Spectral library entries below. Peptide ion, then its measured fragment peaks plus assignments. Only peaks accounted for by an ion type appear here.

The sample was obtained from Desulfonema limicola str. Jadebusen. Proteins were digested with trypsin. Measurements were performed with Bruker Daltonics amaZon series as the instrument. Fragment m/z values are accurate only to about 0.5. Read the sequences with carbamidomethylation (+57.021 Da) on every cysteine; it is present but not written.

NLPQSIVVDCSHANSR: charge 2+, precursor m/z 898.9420
- 376.34 7 = y3
- 436.46 2 = b4-17
- 447.34 12 = y4
- 540.40 2 = b5
- 584.36 10 = y5
- 635.48 20 = b6-18
- 653.51 11 = b6
- 671.52 4 = y6
- 735.57 6 = b7-17
- 752.57 7 = b7
- 768.66 3 = b14^2
- 776.50 3 = y14-18^2
- 785.59 100 = y14^2
- 831.52 51 = y7
- 842.38 4 = y15^2
- 851.61 13 = b8
- 946.50 33 = y8
- 966.64 22 = b9
- 1045.63 26 = y9
- 1144.68 45 = y10
- 1333.81 1 = b12-17
- 1350.81 5 = b12
- 1351.78 2 = b12 13C
- 1421.86 3 = b13
- 1422.87 2 = b13 13C
- 1535.83 4 = b14
- 1536.93 2 = b14 13C
- 1605.86 2 = b15-17
Confidence: 99%

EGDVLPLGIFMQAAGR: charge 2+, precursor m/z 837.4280
- 373.31 3 = a4
- 374.24 11 = y4
- 383.22 22 = b4-18
- 401.21 2 = b4
- 496.28 14 = b5-18
- 502.29 5 = y5
- 514.30 41 = b5
- 633.46 6 = y6
- 637.53 3 = y12^2
- 706.45 5 = b7-18
- 724.49 8 = b7
- 780.52 26 = y7
- 893.63 3 = y8
- 894.63 16 = b9
- 932.64 3 = y9-18
- 950.62 8 = y9
- 1041.64 2 = b10
- 1063.61 3 = y10
- 1160.86 100 = y11
- 1442.88 7 = b14
Confidence: 99%

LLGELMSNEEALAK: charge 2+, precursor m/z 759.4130
- 218.14 7 = y2
- 227.40 3 = b2
- 331.36 6 = y3
- 402.23 9 = y4
- 413.36 7 = b4
- 498.46 11 = a5
- 508.57 8 = b5-18
- 526.53 17 = b5
- 531.43 9 = y5
- 553.61 10 = y10^2
- 639.50 7 = b6-18
- 646.40 24 = y12^2
- 657.50 32 = b6
- 660.54 10 = y6
- 726.45 3 = b7-18
- 774.60 14 = y7
- 841.66 3 = b8-17
- 843.59 3 = y8-18
- 861.60 100 = y8
- 970.73 3 = b9-17
- 987.56 3 = b9
- 992.62 50 = y9
- 1105.75 21 = y10
- 1169.77 9 = b11-18
- 1187.73 3 = b11
- 1273.81 5 = y12-18
- 1291.81 11 = y12
- 1300.93 5 = b12
- 1371.80 10 = b13
Confidence: 99%